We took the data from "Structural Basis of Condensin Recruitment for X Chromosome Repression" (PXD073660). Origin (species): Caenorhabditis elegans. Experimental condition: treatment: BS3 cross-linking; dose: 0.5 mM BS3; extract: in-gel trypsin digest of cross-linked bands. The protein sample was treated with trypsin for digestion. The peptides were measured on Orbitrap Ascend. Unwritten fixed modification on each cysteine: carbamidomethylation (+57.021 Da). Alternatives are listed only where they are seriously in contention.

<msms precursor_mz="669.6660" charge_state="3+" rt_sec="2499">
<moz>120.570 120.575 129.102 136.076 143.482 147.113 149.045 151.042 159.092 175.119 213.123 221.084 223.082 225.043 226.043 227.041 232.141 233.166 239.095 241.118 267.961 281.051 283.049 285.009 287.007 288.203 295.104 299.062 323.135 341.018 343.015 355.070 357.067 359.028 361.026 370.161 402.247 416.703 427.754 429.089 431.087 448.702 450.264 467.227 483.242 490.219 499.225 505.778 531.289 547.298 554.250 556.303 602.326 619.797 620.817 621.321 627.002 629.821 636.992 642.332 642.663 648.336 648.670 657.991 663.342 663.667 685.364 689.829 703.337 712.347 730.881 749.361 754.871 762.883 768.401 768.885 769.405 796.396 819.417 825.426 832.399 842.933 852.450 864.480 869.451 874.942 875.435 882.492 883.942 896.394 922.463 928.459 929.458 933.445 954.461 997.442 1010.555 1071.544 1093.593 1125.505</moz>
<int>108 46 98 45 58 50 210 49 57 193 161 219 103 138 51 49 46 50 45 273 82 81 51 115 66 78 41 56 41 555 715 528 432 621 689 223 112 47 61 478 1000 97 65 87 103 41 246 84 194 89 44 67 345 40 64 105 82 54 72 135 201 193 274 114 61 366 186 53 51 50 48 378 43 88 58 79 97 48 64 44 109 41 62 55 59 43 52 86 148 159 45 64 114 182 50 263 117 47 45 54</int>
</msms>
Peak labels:
175.119 y(1) +R
288.203 y(2) +I
402.247 y(3) +N
531.289 y(4) +E
602.326 y(5) +A
749.361 y(6) +M[+15.9949]
629.821 b(11)++
703.337 b(12)++ +M[+15.9949]
685.364 y(6)-CH4SO
620.817 b(11)-H2O++
648.336 prec-CH4SO+++
663.667 prec-H2O+++
648.670 prec-CH4SO+++ M+1
Proposed peptides:
1. [+42.0106]-VDELKGTLQTMM[+15.9949]AENIR 0.40